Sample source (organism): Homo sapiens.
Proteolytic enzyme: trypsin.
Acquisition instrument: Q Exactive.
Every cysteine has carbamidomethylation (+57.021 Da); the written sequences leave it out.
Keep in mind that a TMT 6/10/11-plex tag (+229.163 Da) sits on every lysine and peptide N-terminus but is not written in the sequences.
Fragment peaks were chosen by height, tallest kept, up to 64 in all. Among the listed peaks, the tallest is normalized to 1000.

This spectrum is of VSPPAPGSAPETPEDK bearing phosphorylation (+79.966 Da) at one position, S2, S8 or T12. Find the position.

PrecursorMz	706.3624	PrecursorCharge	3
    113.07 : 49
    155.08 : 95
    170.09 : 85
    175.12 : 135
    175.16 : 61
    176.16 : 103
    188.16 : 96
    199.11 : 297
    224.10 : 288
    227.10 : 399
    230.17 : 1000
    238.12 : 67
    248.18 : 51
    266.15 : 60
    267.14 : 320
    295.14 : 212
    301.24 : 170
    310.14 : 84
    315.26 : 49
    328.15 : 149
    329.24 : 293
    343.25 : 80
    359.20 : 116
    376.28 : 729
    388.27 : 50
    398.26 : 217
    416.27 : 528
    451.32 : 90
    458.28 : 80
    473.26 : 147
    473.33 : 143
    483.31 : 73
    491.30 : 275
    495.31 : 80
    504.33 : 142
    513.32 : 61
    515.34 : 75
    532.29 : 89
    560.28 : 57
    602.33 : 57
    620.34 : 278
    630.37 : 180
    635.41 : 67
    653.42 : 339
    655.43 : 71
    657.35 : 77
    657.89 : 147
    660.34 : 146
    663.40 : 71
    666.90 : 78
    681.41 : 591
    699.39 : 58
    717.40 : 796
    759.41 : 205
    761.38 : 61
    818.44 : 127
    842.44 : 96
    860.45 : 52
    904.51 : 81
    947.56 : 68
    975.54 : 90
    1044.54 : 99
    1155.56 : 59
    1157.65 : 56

Assigned site S8: VSPPAPGS(+79.97)APETPEDK. The observation of y5 at 818.44 and y7 at 1044.54 is consistent with S8 and inconsistent with T12. Placement on S8 fits b2 at 416.27, b3 at 513.32 and b5 at 681.41; placement on S2 does not.

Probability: 90%
Fragment annotation:
internal PG: 155.08
internal TP: 199.11
internal PE: 227.10
cleaved tag: 230.17
internal PPA: 266.15
a1: 301.24
internal PET-H2O: 310.14
internal PET: 328.15
b1: 329.24
y4 2+: 359.20
y1: 376.28
a2: 388.27
b2-H2O: 398.26
b2: 416.27
y2: 491.30
b3-H2O: 495.31
b3: 513.32
y3-H2O: 602.33
y3: 620.34
a5: 653.42
b5-H2O: 663.40
b5: 681.41
y4-H2O: 699.39
y4: 717.40
y5: 818.44
b8-H3PO4: 904.51
b9-H3PO4: 975.54
y7: 1044.54